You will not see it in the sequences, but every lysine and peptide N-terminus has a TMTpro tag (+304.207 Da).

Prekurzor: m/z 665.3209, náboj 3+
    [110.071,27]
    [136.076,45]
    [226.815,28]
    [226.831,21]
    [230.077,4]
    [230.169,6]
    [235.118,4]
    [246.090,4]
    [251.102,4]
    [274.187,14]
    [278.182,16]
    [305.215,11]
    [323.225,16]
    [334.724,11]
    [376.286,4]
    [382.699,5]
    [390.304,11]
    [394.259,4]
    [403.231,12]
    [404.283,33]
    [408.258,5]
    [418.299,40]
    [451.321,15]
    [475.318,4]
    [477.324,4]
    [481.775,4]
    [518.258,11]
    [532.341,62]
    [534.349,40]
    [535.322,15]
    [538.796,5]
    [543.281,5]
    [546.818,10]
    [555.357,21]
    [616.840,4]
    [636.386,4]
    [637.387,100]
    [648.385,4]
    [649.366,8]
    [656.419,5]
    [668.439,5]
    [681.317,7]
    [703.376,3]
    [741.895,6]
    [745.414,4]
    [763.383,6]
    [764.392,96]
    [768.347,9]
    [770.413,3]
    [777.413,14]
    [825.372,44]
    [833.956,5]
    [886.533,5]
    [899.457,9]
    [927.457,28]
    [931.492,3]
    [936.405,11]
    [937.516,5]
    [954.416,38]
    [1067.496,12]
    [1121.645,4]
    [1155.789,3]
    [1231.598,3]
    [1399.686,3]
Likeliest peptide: VMNDYLEGSYDEVR
Confidence: 0.99
Modified residues: only the fixed ones
Chemical formula: C80[13C]7H133N19[15N]2O30S
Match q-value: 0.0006
Taxon: Bdellovibrio bacteriovorus
Order not shown by the fragments: V13-R14
Matched peaks: immonium Y (136.076), y2 (274.187), tag ion (305.215), a1 (376.286), y3 (403.231), b1 (404.283), y4 (518.258), b2 (535.322), b3 (649.366), y5 (681.317), b4 (764.392), y6 (768.347), y7 (825.372), a5 (899.457), b5 (927.457), y8-H2O (936.405), y8 (954.416), y9 (1067.496)

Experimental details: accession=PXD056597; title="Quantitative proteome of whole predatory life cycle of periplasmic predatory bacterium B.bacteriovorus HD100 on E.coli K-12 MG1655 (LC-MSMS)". The origin of the sample is Bdellovibrio bacteriovorus HD100. Protease used: trypsin. Mass spectrometer: Orbitrap Fusion Lumos.